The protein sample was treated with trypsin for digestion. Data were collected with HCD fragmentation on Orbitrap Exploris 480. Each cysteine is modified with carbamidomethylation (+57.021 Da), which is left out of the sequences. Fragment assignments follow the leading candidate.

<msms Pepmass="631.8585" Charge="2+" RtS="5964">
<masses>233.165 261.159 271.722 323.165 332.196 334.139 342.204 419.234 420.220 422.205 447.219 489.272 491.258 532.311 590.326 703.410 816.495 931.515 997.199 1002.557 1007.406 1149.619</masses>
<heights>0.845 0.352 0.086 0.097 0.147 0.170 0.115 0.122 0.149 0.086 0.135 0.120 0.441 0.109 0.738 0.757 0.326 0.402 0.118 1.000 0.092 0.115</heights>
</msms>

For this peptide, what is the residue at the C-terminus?
That is arginine (R).

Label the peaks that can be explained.
y10 1002.557, a2 233.165, y7 703.410, y6 590.326, y5 491.258, y9 931.515, b2 261.159, y8 816.495, int. FAD 334.139, y4 420.220, b3 332.196, b4 447.219, y11 1149.619, int. DLL 342.204

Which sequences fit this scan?
LFADLLVATGSR (0.99)